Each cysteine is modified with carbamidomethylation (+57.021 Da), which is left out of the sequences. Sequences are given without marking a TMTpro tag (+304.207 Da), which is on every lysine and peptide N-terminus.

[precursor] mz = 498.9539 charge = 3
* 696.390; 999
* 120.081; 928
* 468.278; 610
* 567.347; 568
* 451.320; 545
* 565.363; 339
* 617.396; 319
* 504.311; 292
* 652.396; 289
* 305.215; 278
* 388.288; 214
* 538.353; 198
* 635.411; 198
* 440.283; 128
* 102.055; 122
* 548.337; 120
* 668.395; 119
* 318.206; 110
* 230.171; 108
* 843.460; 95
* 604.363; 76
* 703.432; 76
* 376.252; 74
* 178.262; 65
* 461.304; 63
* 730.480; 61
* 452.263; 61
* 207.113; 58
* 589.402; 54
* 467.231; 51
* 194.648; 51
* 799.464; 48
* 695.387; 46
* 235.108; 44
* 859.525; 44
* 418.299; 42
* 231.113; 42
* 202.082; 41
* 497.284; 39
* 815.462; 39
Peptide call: YVEFSNK
Reliability: high, 98%
Competing matches: n/a
Formula: C57[13C]14H109N11[15N]4O19 | Explained intensity: 70% | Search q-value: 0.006 | From protein: Angiotensin-converting enzyme (Ace, P09470) | Organism: Mus musculus
Peak identities: 102.055 Imm-E | 120.081 Imm-F | 202.082 internal SN | 207.113 internal FS-CO | 235.108 internal FS | 305.215 cleaved tag | 440.283 a1 | 451.320 y1 | 468.278 b1 | 548.337 y2-NH3 | 565.363 y2 | 567.347 b2 | 652.396 y3 | 668.395 a3 | 696.390 b3 | 799.464 y4 | 815.462 a4 | 843.460 b4

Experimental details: This one is from Mus musculus. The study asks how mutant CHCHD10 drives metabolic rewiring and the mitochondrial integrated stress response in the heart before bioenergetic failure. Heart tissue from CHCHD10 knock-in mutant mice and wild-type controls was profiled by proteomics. Sample details: material: heart. The enzyme used for digestion was trypsin. The instrument was Orbitrap Fusion Lumos, and the fragmentation method was HCD.